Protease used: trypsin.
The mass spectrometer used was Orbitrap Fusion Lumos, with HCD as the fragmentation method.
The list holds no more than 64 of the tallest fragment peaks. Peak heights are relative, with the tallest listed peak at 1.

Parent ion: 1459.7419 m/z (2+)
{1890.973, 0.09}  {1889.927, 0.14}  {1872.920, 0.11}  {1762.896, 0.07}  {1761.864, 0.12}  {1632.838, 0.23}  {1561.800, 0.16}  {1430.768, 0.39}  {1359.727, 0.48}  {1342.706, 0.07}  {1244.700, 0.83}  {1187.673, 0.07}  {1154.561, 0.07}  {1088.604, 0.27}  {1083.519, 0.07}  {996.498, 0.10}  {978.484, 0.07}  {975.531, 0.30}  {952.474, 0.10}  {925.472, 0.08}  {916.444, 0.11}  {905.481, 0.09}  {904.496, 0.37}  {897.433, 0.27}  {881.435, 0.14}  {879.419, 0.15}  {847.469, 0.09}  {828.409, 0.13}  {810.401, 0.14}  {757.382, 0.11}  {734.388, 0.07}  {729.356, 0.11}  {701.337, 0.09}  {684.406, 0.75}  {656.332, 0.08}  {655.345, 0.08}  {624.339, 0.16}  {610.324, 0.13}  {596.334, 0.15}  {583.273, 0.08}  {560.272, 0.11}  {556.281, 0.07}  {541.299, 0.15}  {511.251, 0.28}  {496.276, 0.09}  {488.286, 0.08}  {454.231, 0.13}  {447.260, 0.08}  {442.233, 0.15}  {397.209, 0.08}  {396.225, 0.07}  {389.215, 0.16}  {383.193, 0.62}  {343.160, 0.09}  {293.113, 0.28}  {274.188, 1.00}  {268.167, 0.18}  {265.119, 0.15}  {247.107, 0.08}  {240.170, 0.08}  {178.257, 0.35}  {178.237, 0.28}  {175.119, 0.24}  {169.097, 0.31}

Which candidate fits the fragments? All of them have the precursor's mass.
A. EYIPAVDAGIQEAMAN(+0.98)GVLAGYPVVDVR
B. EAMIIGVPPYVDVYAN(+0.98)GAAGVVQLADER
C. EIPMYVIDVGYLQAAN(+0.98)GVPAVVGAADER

A. The b and y ion matches total 20 for A, 1 for B and 1 for C.

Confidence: 99%
Assigned peaks: {"internal-PA": 169.097, "y1": 175.119, "a2": 265.119, "internal-PAV": 268.167, "y2": 274.188, "b2": 293.113, "internal-VDAG": 343.160, "internal-PAVD": 383.193, "y3": 389.215, "internal-IQEA": 442.233, "internal-PAVDA": 454.231, "y4": 488.286, "internal-PAVDAG": 511.251, "b5-H2O": 556.281, "b6-H2O": 655.345, "y6": 684.406, "y7": 847.469, "y17++": 881.435, "y8": 904.496, "b9": 916.444, "y9": 975.531, "y10": 1088.604, "y11": 1187.673, "y12": 1244.700, "y13-NH3": 1342.706, "y13": 1359.727, "y14": 1430.768, "y15": 1561.800, "y16": 1632.838, "y17": 1761.864, "y18-NH3": 1872.920, "y18": 1889.927}